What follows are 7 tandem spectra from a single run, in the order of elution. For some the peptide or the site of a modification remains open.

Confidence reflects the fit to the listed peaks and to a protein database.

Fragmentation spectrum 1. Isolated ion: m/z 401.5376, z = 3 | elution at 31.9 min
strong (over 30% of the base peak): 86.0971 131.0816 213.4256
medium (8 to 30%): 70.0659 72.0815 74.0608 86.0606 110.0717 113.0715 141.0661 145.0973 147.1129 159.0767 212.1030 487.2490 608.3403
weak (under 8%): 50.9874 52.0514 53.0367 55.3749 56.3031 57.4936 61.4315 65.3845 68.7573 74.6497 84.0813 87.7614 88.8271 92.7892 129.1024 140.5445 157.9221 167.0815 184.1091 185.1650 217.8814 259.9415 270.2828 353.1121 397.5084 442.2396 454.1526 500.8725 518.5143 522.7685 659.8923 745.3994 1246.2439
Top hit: GTAPMHYINAK
How sure: near certain
Mods: none | Molecular formula: C53H83N15O15S | Calculated mass: 1201.5914 Da | Share of listed intensity explained: 40% | Neutral mass: 1201.591 Da
Ions assigned: imm P = 70.07; y1^2 = 74.06; imm K-NH3 = 84.08; imm L/I = 86.10; imm H = 110.07; y1-H2O = 129.10; a2 = 131.08; b2-H2O = 141.07; y1 = 147.11; b2 = 159.08; b3-H2O = 212.10; y8^2 = 487.25; y9^2 = 522.77; y5 = 608.34; y6 = 745.40

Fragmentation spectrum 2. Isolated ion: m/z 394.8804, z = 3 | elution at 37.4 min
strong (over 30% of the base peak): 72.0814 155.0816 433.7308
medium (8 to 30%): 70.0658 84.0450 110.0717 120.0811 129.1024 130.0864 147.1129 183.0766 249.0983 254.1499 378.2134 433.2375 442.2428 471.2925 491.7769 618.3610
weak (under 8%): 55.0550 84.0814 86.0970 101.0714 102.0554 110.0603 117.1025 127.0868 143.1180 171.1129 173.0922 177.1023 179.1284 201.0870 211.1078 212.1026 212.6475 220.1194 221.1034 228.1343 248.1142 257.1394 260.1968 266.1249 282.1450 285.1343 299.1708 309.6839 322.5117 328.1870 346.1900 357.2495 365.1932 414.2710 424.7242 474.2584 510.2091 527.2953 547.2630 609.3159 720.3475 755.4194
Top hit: EAVQHFGGPLK
How sure: near certain
Mods: none | Molecular formula: C54H83N15O15 | Calculated mass: 1181.6193 Da | Share of listed intensity explained: 82% | Neutral mass: 1181.619 Da
Ions assigned: imm P = 70.07; imm V = 72.08; imm E-H2O = 84.05; imm K-NH3 = 84.08; imm L/I = 86.10; imm Q = 101.07; a1 = 102.06; imm H = 110.07; imm F = 120.08; int GP-CO = 127.09; y1-H2O = 129.10; y1-NH3 = 130.09; int AV-CO = 143.12; y1 = 147.11; int GP = 155.08; int AV = 171.11; a2 = 173.09; y3^2 = 179.13; b2-H2O = 183.08; b2 = 201.09; int GGP = 212.10; int VQ = 228.13; int HF-CO = 257.14; y2 = 260.20; int QH = 266.12; b3-H2O = 282.15; int HF = 285.13; int AVQ = 299.17; y6^2 = 309.68; y9^3 = 328.19; y3 = 357.25; int VQH = 365.19; y7^2 = 378.21; y4 = 414.27; y8-NH3^2 = 433.73; y8^2 = 442.24; y5 = 471.29; y9^2 = 491.78; y10^2 = 527.30; b5-H2O = 547.26; y6 = 618.36; y7 = 755.42

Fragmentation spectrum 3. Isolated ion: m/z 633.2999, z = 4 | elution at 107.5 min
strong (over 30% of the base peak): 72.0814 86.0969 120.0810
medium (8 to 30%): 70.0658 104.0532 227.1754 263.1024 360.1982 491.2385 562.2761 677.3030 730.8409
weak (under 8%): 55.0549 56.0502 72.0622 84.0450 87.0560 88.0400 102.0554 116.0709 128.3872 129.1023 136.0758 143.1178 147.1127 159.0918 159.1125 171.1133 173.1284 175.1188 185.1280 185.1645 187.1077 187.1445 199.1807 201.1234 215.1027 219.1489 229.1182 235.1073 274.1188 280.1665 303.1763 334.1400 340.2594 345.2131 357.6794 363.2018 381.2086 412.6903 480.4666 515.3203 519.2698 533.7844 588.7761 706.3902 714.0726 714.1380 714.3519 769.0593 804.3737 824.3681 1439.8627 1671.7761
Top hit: LTGHQTHGDLDIGDFVFDAMGQR
How sure: very likely
Mods: none | Molecular formula: C109H164N32O36S | Calculated mass: 2529.1707 Da | Share of listed intensity explained: 74% | Neutral mass: 2529.170 Da
Ions assigned: imm V = 72.08; imm Q-NH3 = 84.05; imm L/I = 86.10; imm D = 88.04; imm M = 104.05; imm F = 120.08; int IG-CO = 143.12; int IG = 171.11; y1 = 175.12; a2 = 187.14; int DL-CO = 201.12; int DL = 229.12; int DF-CO = 235.11; int DF = 263.10; y2 = 303.18; int FDA = 334.14; y3 = 360.20; y7^2 = 412.69; y4 = 491.24; b5-H2O = 519.27; y5 = 562.28; y6 = 677.30; b14^2 = 730.84; b15^2 = 804.37; y7 = 824.37

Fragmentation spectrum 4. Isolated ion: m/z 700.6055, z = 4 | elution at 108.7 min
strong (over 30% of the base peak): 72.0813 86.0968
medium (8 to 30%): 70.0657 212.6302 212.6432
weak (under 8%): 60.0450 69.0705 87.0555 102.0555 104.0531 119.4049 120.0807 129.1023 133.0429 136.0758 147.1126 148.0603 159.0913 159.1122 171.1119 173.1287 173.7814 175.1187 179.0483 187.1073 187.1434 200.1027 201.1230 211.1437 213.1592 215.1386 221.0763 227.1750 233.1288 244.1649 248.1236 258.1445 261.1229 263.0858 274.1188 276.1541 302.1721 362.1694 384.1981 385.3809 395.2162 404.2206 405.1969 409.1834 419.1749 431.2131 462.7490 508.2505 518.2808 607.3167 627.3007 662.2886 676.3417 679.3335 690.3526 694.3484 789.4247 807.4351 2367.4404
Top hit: GHDVVVSLIPYTYHAQVMEAALEEK
How sure: very likely
Mods: none | Molecular formula: C126H195N31O39S | Calculated mass: 2798.3949 Da | Share of listed intensity explained: 70% | Neutral mass: 2798.393 Da
Ions assigned: imm S = 60.05; imm P = 70.07; imm V = 72.08; imm L/I = 86.10; imm E = 102.06; imm M = 104.05; y1-H2O = 129.10; imm Y = 136.08; y1 = 147.11; int VS-CO = 159.11; int SL-CO = 173.13; int VS = 187.11; int AQ = 200.10; int SL = 201.12; int IP = 211.14; int LI = 227.18; int PY-CO = 233.13; y2-H2O = 258.14; int PY = 261.12; y2 = 276.15; int PYT = 362.17; b8-H2O^2 = 395.22; b8^2 = 404.22; y3 = 405.20; b4 = 409.18; b5 = 508.25; y4 = 518.28; b6 = 607.32; y16^3 = 627.30; int PYTYH = 662.29; b7-H2O = 676.34; b7 = 694.35; b8-H2O = 789.42; b8 = 807.44

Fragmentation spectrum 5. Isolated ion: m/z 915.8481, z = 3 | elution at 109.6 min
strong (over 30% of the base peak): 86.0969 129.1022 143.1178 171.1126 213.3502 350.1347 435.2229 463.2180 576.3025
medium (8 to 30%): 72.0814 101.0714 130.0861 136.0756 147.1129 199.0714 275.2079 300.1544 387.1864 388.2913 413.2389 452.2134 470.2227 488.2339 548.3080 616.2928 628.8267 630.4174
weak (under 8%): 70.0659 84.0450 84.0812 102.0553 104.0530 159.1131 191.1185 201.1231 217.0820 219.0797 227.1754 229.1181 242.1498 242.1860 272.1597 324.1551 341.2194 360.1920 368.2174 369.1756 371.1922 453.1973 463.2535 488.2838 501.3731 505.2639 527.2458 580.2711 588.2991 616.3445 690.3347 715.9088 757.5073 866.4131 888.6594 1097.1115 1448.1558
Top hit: GLESTGAIVKPYVIQETLSEEILKK
How sure: very likely
Mods: none | Molecular formula: C124H209N29O40 | Calculated mass: 2744.5212 Da | Share of listed intensity explained: 45% | Neutral mass: 2744.522 Da
Ions assigned: imm P = 70.07; imm V = 72.08; imm E-H2O = 84.05; imm K-NH3 = 84.08; imm L/I = 86.10; imm Q = 101.07; imm E = 102.06; y1-H2O = 129.10; y1-NH3 = 130.09; imm Y = 136.08; a2 = 143.12; y1 = 147.11; b2 = 171.11; int GAI = 242.15; a3 = 272.16; y2 = 275.21; b3 = 300.15; int VIQ = 341.22; int PYV = 360.19; b4-H2O = 369.18; int IQE = 371.19; b4 = 387.19; y3 = 388.29; b5-H2O = 470.22; b5 = 488.23; int VKPY = 488.28; y4 = 501.37; b6-H2O = 527.25; a7 = 588.30; b7 = 616.29; y5 = 630.42; y12^2 = 715.91

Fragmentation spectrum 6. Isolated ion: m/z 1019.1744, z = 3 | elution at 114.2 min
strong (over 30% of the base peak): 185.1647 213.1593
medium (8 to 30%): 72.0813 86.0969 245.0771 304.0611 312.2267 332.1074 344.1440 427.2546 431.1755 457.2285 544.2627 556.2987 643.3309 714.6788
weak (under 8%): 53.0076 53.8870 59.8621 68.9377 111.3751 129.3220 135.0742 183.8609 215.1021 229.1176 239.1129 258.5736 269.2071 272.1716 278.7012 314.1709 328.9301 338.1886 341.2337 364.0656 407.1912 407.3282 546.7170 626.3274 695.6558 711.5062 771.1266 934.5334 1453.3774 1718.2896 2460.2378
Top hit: LVVDESPSDDNSVAILHPNTM[Oxidation]EALGLFR
How sure: toss-up
Neutral mass: 3054.501 Da
Ions assigned: imm V = 72.08; imm L/I = 86.10; a2 = 185.16; b2 = 213.16; int VD = 215.10; int DE = 245.08; b3 = 312.23; int VVD = 314.17; int DES = 332.11; int VDE = 344.14; b4 = 427.25; int VDES = 431.18; b5 = 556.30; b6 = 643.33

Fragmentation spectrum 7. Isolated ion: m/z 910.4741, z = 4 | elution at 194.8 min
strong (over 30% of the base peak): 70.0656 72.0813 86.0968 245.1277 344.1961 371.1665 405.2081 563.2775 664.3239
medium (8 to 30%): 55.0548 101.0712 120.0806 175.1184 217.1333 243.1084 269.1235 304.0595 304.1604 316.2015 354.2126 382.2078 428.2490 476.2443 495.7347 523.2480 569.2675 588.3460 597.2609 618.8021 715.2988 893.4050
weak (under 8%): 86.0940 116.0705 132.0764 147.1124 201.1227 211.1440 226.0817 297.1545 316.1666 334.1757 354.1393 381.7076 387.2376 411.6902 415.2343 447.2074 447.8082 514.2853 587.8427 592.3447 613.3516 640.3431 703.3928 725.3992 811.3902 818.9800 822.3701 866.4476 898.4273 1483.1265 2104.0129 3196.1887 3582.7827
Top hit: NQQPEPGAAPFVPGNLPLSTVLSLVVDSFTSATER
How sure: very likely
Mods: none | Molecular formula: C162H256N42O53 | Calculated mass: 3637.8628 Da | Share of listed intensity explained: 77% | Neutral mass: 3637.867 Da
Ions assigned: imm P = 70.07; imm V = 72.08; imm L/I = 86.10; imm Q = 101.07; imm F = 120.08; y1 = 175.12; int LS = 201.12; int LP = 211.14; int PF-CO = 217.13; b2-NH3 = 226.08; b2 = 243.11; int PF = 245.13; int PGN = 269.12; int PGAA = 297.15; y2 = 304.16; int APF = 316.17; int PFV = 344.20; b3-NH3 = 354.14; b3 = 371.17; int PGNL = 382.21; y3 = 405.21; int APFV = 415.23; y4 = 476.24; int PEPGAA = 523.25; y5 = 563.28; a5 = 569.27; int PGNLPL = 592.34; b5 = 597.26; y6 = 664.32; y7 = 811.39; b8 = 822.37; b9 = 893.41; y8 = 898.43

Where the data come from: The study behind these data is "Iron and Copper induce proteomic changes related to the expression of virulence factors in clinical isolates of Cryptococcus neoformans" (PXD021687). Sample origin: Cryptococcus neoformans VNI. The study asks how combined iron and copper exposure changes the cytoplasmic proteome of two clinical isolates of Cryptococcus neoformans var. grubii VNI with high and low pathogenicity. Each isolate was grown in minimal medium with or without 50 µM iron plus 500 µM copper, in four biological replicates, and the conditions were compared by label-free quantitative proteomics. Conditions of this sample: strain: clinical isolate 2807 (VNI); material: cytoplasmic protein extract of yeast cells; medium: minimal medium. Digestion of the proteins employed trypsin. Measurements were performed with Q Exactive HF as the instrument.